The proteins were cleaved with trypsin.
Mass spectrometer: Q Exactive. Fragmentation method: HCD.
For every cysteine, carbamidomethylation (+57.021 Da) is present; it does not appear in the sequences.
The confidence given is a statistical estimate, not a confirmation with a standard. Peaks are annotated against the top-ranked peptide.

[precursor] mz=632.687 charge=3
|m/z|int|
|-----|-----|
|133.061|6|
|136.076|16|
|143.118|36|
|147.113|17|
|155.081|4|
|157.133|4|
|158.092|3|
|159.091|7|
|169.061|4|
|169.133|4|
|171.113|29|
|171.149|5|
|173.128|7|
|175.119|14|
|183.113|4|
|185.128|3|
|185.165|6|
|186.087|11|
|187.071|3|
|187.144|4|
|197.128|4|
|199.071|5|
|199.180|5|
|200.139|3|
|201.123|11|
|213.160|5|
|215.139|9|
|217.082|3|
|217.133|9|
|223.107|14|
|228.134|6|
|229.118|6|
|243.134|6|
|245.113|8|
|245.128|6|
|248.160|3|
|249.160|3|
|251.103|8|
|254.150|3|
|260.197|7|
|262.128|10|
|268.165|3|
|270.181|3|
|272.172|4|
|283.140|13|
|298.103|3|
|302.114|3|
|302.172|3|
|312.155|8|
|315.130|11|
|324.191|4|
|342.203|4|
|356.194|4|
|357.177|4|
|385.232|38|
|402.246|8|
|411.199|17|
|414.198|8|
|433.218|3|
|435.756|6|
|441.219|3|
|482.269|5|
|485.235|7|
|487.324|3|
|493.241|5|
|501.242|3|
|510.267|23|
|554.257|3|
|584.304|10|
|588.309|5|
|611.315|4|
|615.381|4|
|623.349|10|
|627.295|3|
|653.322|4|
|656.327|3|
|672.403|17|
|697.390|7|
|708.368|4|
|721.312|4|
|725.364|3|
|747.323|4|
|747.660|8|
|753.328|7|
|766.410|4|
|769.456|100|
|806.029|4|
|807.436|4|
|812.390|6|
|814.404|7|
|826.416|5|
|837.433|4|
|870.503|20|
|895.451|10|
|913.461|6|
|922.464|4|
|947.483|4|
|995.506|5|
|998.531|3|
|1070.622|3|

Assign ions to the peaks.
147.113 → y1 +K
260.197 → y2 +I
487.324 → y4 +QV
615.381 → y5 +Q
672.403 → y6 +G
769.456 → y7 +P
385.232 → y7^2
870.503 → y8 +T
435.756 → y8^2
1070.622 → y10 +SL
171.113 → b2 +AV
228.134 → b3 +G
356.194 → b4 +Q
485.235 → b5 +E
584.304 → b6 +V
697.390 → b7 +L
913.461 → b9 +ES
895.451 → b9-H2O
143.118 → a2
200.139 → a3
155.081 → int PG
158.092 → int GQ-CO
173.128 → int SL-CO
183.113 → int SL-H2O
185.165 → int VL-CO
186.087 → int GQ
187.144 → int LT-CO
197.128 → int LT-H2O
199.071 → int ES-H2O
201.123 → int SL
213.160 → int VL
215.139 → int LT
217.082 → int ES
229.118 → int EV
243.134 → int LE
283.140 → int PGQ
302.172 → int SLT
315.130 → int GQE
324.191 → int EVL-H2O
342.203 → int EVL
357.177 → int QEV
411.199 → int PGQQ
414.198 → int VGQE
510.267 → int PGQQV
623.349 → int PGQQVI

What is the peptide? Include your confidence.
AVGQEVLESLTPGQQVIK
Reliability: 0.99